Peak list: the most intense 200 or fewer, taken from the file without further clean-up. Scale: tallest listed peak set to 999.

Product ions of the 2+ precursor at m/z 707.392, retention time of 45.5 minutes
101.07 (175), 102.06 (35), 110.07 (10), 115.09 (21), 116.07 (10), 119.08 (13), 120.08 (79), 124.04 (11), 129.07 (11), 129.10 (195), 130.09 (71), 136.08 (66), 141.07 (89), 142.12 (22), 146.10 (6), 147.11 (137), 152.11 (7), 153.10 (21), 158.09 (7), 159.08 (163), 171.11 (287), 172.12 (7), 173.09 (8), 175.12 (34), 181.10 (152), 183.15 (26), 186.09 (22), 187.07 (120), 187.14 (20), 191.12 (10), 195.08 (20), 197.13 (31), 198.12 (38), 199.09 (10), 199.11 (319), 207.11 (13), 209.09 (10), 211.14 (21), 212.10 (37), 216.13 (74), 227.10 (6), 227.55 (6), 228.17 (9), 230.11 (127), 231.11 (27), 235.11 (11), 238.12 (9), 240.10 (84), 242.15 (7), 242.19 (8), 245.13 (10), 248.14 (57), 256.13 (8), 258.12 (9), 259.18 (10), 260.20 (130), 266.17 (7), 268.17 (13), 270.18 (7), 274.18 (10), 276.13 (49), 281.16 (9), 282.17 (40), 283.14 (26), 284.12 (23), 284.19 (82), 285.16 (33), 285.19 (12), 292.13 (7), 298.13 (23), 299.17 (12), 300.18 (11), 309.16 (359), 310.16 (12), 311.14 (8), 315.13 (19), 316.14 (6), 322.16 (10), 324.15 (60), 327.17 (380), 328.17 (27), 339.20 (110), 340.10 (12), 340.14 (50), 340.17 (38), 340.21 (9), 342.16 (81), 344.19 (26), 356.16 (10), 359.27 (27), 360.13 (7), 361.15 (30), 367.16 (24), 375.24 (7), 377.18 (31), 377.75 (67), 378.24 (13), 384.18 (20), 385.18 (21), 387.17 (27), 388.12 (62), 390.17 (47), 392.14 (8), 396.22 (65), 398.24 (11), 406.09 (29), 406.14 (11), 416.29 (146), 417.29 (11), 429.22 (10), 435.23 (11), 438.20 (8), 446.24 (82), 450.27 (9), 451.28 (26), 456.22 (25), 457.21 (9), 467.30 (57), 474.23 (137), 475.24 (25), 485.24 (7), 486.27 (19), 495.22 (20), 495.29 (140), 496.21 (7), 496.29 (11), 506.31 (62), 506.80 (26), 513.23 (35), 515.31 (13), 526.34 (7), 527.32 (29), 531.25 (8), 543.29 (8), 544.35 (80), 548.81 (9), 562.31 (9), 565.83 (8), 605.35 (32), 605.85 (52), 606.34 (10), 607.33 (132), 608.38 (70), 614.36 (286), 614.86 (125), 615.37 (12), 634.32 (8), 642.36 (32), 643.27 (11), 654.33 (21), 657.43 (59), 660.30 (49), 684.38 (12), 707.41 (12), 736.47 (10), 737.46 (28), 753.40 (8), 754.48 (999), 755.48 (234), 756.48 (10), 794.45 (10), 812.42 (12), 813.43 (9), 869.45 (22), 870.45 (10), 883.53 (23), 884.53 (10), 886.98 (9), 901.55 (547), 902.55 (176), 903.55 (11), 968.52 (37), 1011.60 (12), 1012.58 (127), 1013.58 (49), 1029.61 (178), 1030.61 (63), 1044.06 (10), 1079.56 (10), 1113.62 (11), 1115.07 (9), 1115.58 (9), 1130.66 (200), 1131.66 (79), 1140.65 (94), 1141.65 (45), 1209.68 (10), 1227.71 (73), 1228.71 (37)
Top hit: GEPTQFPLQGVIK
Match probability: 99%
Mods: none; Calculated monoisotopic mass: 1412.7664 Da; Explained intensity: 76%; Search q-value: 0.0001; Protein: Peptidyl-prolyl cis-trans isomerase (MXAN_7110, Q1CWK0); Observed mass: 1412.769 Da; Stretches of unproven order: G1-E2
Interpreted peaks: 754.48 (y7+), 901.55 (y8+), 327.17 (int(PTQ)), 309.16 (int(PTQ-H2O)), 199.11 (int(PT)), 171.11 (int(PT-CO)), 614.36 (y11++), 755.48 (y7+ M+1), 1130.66 (y10+), 129.10 (y1-H2O+), 1029.61 (y9+), 902.55 (y8+ M+1), 101.07 (immonium Q), 159.08 (a2+), 181.10 (int(PT-H2O)), 416.29 (y4+), 495.29 (int(PLQGV)), 474.23 (int(PTQF)), 147.11 (y1+), 260.20 (y2+), 230.11 (int(TQ)), 1012.58 (y9-NH3+), 614.86 (y11++ M+1), 187.07 (b2+), 339.20 (int(PLQ)), 544.35 (y5+), 1131.66 (y10+ M+1), 120.08 (immonium F), 1227.71 (y11+), 130.09 (y1-NH3+), 608.38 (int(PLQGVI)), 377.75 (y7++), 396.22 (int(PLQG)), 1030.61 (y9+ M+1), 657.43 (y6+), 248.14 (int(QF-CO)), 605.85 (y11-NH3++), 1013.58 (y9-NH3+ M+1), 660.30 (b6+), 276.13 (int(QF)), 212.10 (int(TQ-H2O)), 1228.71 (y11+ M+1), 102.06 (immonium E), 513.23 (b5+), 285.16 (int(QGV)), 605.35 (y11-H2O++), 377.18 (int(TQF)), 527.32 (y5-NH3+), 737.46 (y7-NH3+), 231.11 (int(TQ) M+1), 328.17 (int(PTQ) M+1), 359.27 (y3+), 451.28 (y8++), 183.15 (int(PL-CO)), 475.24 (int(PTQF) M+1), 367.16 (b4-H2O+), 284.12 (b3+), 186.09 (int(QG)), 385.18 (b4+), 211.14 (int(PL)), 495.22 (b5-H2O+), 486.27 (int(QFPL)), 378.24 (y7++ M+1), 515.31 (y9++), 615.37 (y11++ M+2), 684.38 (int(PTQFPL)), 299.17 (int(LQG)), 310.16 (int(PTQ-H2O) M+1), 398.24 (int(LQGV)), 417.29 (y4+ M+1), 1113.62 (y10-NH3+), 496.29 (int(PLQGV) M+1), 903.55 (y8+ M+2), 643.27 (b6-NH3+), 245.13 (int(FP)), 606.34 (y11-NH3++ M+1), 209.09 (int(EP-H2O)), 756.48 (y7+ M+2), 242.19 (y2-H2O+), 565.83 (y10++), 256.13 (a3+), 270.18 (int(GVI)), 242.15 (int(LQ)), 158.09 (int(QG-CO)), 172.12 (int(PT-CO) M+1), 227.10 (int(EP))

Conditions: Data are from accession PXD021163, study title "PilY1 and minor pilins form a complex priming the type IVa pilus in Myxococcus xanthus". Source organism: Myxococcus xanthus DK 1622. Experimental condition: strain: DK1622 derivative. The peptides result from digestion with trypsin. Instrument = Q Exactive.